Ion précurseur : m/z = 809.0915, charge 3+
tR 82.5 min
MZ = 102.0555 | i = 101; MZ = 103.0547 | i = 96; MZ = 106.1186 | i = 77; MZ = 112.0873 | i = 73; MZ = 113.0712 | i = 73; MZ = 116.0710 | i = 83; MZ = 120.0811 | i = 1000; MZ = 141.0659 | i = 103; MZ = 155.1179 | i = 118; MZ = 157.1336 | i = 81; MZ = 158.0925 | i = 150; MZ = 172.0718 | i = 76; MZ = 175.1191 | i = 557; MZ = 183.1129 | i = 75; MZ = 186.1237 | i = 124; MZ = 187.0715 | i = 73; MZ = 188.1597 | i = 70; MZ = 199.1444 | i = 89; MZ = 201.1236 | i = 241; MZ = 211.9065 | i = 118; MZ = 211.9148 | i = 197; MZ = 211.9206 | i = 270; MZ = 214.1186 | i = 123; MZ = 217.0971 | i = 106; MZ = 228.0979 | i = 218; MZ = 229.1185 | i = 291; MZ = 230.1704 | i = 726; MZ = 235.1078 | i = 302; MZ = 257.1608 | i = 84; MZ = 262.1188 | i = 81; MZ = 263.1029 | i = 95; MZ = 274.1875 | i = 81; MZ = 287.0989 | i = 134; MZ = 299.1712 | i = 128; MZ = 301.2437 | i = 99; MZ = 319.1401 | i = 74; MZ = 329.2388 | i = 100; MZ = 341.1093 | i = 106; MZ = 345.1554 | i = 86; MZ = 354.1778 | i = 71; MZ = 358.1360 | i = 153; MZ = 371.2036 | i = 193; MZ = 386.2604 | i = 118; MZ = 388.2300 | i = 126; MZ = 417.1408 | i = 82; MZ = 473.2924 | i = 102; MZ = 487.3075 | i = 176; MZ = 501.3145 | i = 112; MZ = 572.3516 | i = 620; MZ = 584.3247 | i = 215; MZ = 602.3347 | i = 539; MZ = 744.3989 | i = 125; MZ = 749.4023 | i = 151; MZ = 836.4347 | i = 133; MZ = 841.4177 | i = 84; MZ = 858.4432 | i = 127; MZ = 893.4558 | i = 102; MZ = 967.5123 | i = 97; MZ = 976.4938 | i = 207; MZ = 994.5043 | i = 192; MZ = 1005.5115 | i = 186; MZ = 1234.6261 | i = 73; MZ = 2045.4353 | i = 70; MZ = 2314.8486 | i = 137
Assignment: EK(tmt)DFSGTVVEVFNGDAINVR
Match confidence: 0.99
Modifications: a TMT 6/10/11-plex tag on K2 | Chemical formula: C104[13C]4H170N27[15N]O35 | Matched intensity: 77% | Backbone bonds with an ion: 14 of 19 | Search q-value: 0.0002 | Organism: Drosophila melanogaster | Observed mass: 2424.253 Da | Residues whose order the peaks leave open: E1-K2, V8-V11, G14-D15
Fragment annotation: 102.0555 -> a(1), 112.0873 -> imm(R-NH3), 120.0811 -> imm(F), 158.0925 -> y(1)-NH3, 172.0718 -> internal NG, 175.1191 -> y(1), 183.1129 -> internal TV-H2O, 186.1237 -> internal NV-CO, 187.0715 -> internal DA, 199.1444 -> internal VV, 201.1236 -> internal TV, 214.1186 -> internal NV, 217.0971 -> internal FS-H2O, 229.1185 -> internal VE, 230.1704 -> tag ion, 235.1078 -> internal FS, 257.1608 -> y(2)-NH3, 262.1188 -> internal FN, 263.1029 -> internal DF, 274.1875 -> y(2), 287.0989 -> internal NGD, 299.1712 -> internal AIN, 319.1401 -> internal FNG, 358.1360 -> internal NGDA, 371.2036 -> y(3)-NH3, 388.2300 -> y(3), 473.2924 -> internal K(tmt)D, 487.3075 -> b(2), 501.3145 -> y(4), 572.3516 -> y(5), 584.3247 -> b(3)-H2O, 602.3347 -> b(3), 744.3989 -> y(7), 749.4023 -> b(4), 836.4347 -> b(5), 841.4177 -> y(8)-NH3, 858.4432 -> y(8), 893.4558 -> b(6), 976.4938 -> b(7)-H2O, 994.5043 -> b(7), 1005.5115 -> y(9)

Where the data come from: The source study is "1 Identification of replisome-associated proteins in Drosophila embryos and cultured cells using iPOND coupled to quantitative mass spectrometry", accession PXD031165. Species of origin: Drosophila melanogaster. The sample: material: whole embryos; time: 3-5 h after egg laying (post-MZT); extract: iPOND streptavidin pull-down of EdU-labelled nascent chromatin; multiplexed conditions: EdU pulse and thymidine chase replicates. Digestion enzyme: trypsin. Precursor fragmentation: HCD.